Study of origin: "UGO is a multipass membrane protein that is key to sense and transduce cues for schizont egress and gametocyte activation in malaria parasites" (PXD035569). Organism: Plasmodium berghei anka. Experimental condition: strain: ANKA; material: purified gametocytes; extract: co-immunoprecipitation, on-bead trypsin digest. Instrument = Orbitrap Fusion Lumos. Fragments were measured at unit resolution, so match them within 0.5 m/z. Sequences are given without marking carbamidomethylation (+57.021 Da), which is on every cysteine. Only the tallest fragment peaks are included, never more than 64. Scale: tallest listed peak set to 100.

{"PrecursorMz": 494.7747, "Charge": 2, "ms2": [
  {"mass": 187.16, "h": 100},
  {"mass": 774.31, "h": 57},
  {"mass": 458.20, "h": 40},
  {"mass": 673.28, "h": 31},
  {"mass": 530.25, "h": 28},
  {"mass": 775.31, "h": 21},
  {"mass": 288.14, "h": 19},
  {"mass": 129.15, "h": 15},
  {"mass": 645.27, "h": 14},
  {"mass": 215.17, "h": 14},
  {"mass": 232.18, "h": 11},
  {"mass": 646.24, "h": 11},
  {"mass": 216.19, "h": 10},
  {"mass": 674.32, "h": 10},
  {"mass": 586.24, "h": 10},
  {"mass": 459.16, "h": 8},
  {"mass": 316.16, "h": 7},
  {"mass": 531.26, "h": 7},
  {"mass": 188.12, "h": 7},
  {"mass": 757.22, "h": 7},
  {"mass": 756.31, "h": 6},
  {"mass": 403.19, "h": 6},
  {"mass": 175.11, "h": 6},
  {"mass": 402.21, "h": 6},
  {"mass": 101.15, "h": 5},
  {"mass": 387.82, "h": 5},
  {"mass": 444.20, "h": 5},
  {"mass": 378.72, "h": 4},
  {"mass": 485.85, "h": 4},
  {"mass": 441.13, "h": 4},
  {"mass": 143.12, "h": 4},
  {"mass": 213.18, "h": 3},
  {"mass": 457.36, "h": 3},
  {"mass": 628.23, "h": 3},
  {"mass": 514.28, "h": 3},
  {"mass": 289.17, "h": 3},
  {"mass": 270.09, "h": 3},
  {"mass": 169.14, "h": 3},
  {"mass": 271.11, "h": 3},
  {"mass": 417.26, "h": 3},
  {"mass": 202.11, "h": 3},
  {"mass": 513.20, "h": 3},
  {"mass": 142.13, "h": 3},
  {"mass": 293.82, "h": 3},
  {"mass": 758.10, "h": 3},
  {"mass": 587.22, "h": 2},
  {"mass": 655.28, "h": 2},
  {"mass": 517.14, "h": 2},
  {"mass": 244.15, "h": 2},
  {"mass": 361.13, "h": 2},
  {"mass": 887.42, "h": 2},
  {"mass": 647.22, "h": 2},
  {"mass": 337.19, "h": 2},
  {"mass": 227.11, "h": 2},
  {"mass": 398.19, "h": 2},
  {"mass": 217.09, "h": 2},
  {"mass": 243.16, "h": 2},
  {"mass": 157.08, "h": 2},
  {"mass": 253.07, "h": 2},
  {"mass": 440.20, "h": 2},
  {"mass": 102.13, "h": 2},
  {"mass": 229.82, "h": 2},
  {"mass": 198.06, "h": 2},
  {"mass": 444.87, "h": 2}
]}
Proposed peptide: TIQ(deam)KN(deam)LNR 0.75; or TIQ(deam)N(deam)KLNR 0.10; or TIQ(deam)KNLN(deam)R 0.10
Observed mass: 987.535 Da
Fragment ions for the leading candidate: {"y1-H2O": 157.08, "y1": 175.11, "a2": 187.16, "b2": 215.17, "a3": 316.16, "y3": 402.21, "y4": 517.14, "y5-NH3": 628.23, "y5": 645.27, "y6": 774.31, "y6 M+1": 775.31, "y7": 887.42}